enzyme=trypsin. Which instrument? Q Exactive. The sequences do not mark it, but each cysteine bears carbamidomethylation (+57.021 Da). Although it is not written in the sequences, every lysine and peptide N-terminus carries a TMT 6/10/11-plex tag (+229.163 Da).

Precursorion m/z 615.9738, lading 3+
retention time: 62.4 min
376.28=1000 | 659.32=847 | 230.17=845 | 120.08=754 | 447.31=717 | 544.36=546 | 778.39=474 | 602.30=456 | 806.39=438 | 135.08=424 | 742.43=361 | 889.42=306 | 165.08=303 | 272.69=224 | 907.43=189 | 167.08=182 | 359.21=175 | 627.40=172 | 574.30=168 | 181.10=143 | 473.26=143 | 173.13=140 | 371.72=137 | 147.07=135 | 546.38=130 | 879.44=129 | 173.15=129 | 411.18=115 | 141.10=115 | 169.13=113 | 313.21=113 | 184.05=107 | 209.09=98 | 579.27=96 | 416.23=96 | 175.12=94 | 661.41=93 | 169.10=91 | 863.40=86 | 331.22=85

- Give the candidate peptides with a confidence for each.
  EGGEGFTVDT(+79.97)PAK
Assignment confidence: firm, 99%
Other contenders: none found

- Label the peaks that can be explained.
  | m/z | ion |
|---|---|
| 376.28 | y1 |
| 447.31 | y2 |
| 544.36 | y3 |
| 272.69 | y3(2+) |
| 359.21 | b1 |
| 416.23 | b2 |
| 473.26 | b3 |
| 602.30 | b4 |
| 659.32 | b5 |
| 806.39 | b6 |
| 907.43 | b7 |
| 627.40 | y4-H3PO4 |
| 742.43 | y5-H3PO4 |
| 371.72 | y5-H3PO4(2+) |
| 889.42 | b7-H2O |
| 331.22 | a1 |
| 574.30 | a4 |
| 778.39 | a6 |
| 879.44 | a7 |
| 141.10 | internal PA-CO |
| 169.10 | internal PA |
| 120.08 | imm(F) |
| 230.17 | intact tag |

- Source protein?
  Biorientation of chromosomes in cell division protein 1-like 1 (BOD1L1, Q8NFC6), residues 1345 to 1357.

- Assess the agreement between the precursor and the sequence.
  The expected m/z is 615.9727, making the error +1.8 ppm.